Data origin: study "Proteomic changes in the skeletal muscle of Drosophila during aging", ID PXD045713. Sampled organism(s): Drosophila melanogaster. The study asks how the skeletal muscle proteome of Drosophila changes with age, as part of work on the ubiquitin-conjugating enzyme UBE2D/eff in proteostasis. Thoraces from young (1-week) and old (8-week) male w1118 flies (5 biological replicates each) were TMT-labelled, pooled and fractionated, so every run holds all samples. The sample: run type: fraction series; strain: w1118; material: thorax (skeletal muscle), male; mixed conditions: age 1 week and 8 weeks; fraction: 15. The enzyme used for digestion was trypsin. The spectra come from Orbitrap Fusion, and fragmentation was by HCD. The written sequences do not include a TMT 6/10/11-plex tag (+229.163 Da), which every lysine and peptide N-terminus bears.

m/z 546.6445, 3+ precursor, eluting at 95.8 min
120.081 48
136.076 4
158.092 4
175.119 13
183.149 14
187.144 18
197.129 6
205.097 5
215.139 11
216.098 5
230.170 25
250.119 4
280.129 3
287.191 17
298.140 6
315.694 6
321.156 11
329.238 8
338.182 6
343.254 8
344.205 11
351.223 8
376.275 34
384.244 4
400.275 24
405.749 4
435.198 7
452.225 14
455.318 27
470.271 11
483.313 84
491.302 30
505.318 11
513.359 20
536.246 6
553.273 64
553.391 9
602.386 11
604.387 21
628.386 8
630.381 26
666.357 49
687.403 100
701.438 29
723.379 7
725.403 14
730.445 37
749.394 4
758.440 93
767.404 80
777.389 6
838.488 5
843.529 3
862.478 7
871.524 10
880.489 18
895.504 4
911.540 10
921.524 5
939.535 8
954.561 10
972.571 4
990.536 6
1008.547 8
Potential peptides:
#1 GPVFGALTITNYR, almost certain, 99%
Modifications: only the fixed ones
Molecular formula: C73[13C]4H121N18[15N]O20
Theoretical neutral mass: 1636.9140 Da
Bonds covered: 12 of 12
From protein: phosphatidylinositol-3,5-bisphosphate 3-phosphatase (mtm, Q9VMI9)
Position in protein: 70-82
Species: Drosophila melanogaster
Neutral mass: 1636.912 Da
Order not fixed by the main ion series: none
Fragment annotation:
Imm-F: 120.081
Imm-Y: 136.076
y1-NH3: 158.092
y1: 175.119
int LT-CO: 187.144
int PV: 197.129
int FG: 205.097
int LT: 215.139
int TN: 216.098
tag ion: 230.170
b1: 287.191
y2-NH3: 321.156
y2: 338.182
b2: 384.244
y3-NH3: 435.198
y3: 452.225
a3: 455.318
b3: 483.313
y4-NH3: 536.246
y4: 553.273
a4: 602.386
b4: 630.381
y5: 666.357
b5: 687.403
a6: 730.445
y6-H2O: 749.394
b6: 758.440
y6: 767.404
a7: 843.529
y7-H2O: 862.478
b7: 871.524
y7: 880.489
b8-H2O: 954.561
b8: 972.571
y9-H2O: 990.536
y9: 1008.547